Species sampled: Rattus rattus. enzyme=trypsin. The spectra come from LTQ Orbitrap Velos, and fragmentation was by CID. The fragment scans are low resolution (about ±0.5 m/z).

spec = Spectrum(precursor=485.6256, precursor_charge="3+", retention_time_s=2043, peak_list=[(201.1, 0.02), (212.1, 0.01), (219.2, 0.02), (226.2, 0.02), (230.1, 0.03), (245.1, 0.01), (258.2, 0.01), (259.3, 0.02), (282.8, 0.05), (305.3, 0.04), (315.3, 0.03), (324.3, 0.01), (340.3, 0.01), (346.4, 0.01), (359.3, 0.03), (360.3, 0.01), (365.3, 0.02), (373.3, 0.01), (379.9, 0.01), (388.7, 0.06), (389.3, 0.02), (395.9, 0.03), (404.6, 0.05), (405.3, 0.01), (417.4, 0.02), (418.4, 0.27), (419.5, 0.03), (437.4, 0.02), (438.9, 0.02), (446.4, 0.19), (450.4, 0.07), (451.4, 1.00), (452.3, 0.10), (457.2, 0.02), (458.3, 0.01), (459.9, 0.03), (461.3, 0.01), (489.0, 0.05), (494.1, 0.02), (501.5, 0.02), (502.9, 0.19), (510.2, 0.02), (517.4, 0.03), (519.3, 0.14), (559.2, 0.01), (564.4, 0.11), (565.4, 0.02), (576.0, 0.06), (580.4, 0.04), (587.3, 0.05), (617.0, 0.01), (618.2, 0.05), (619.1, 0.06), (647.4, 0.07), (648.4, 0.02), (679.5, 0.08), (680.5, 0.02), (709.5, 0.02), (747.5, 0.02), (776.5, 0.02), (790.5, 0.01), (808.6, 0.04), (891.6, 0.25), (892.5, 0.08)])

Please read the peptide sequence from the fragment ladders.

Precursor neutral mass is 1453.855 Da (m/z 485.6256, charge state 3+).

For the y series, read from the C-terminus and start from water plus a proton (19.018):
y1 451.4: +432.4 = K(+304.21)
y2 564.4: +113.0 = L/I
y3 679.5: +115.1 = D
y4 808.6: +129.1 = E
Remaining mass between the last y ion and MH+: 646.3 = a mass that would fit R + W, after taking off the terminal +304.21

b fragments, read from the N-terminus, starting with one proton (1.007):
b1 418.4: +417.4 = L/I with the terminal +304.21
b3 647.4: +229.0 = a mass that would fit D + N, or Q + T
b4 776.5: +129.1 = E
b5 891.6: +115.1 = D
The gap from the last b ion to the whole peptide (MH+, less water) is 545.3, which corresponds to a mass that would fit K(+304.21) + L/I

That gives (itraq8)-L<gap 229.0>EDLK(itraq8); these steps do not settle the rest. Any L could be I.

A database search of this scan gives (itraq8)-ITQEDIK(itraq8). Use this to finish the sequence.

- TQ: calculated 229.106, observed 229.0
Calculated mass 1453.860 Da; observed 1453.855 Da.

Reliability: strong
Not ruled out: (itraq8)-LTQEDLK(itraq8) (very weak)
What each peak is, taking the likeliest candidate: 282.8: y2++, 418.4: b1, 419.5: b1 isotope, 437.4: b5-H2O++, 446.4: b5++, 451.4: y1, 452.3: y1 isotope, 502.9: b6++, 519.3: b2 or y6++, 564.4: y2, 565.4: y2 isotope, 647.4: b3, 648.4: b3 isotope, 679.5: y3, 680.5: y3 isotope, 776.5: b4, 808.6: y4, 891.6: b5, 892.5: b5 isotope